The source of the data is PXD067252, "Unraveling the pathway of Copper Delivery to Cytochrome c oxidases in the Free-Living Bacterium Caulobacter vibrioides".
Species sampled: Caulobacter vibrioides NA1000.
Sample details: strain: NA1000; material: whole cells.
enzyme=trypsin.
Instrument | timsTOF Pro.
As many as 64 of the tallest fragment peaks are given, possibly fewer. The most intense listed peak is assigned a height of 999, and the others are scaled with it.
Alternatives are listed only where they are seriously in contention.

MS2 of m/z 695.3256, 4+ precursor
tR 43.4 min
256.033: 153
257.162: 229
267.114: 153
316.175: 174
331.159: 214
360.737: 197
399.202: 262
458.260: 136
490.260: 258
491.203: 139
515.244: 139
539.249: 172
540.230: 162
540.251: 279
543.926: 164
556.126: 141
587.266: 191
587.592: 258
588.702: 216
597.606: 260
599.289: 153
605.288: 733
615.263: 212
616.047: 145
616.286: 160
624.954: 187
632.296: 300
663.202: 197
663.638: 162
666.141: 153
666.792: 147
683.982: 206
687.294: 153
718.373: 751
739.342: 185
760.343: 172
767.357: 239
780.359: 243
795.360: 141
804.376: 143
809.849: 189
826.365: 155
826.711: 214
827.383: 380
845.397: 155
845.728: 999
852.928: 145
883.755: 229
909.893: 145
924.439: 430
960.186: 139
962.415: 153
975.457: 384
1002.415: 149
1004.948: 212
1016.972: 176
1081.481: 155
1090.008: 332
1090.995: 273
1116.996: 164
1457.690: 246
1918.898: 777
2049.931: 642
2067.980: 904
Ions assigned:
257.16 → y2-NH3+
399.20 → b4+
490.26 → y4+
605.29 → y5+
683.98 → y18+++
718.37 → y6+
739.34 → y12++
795.36 → y13-NH3++
845.40 → y23+++
924.44 → y16++
975.46 → y8+
1016.97 → y18-NH3++
1918.90 → y17+
2049.93 → y18+
Candidates:
* MLGPMAQMAGALEHHDLPC(+57.02)IDSEVR - 90%
Precursor error: -0.9 ppm
Intensity explained: 32%
Source protein: Magnesium and cobalt transport protein CorA (CCNA_03285, A0A0H3CBZ0)
Organism: Caulobacter vibrioides
Stretches of unproven order: M1-L2, G3-P4, M5-Q7, G10-E13, H14-L17, P18-C19, S22-R25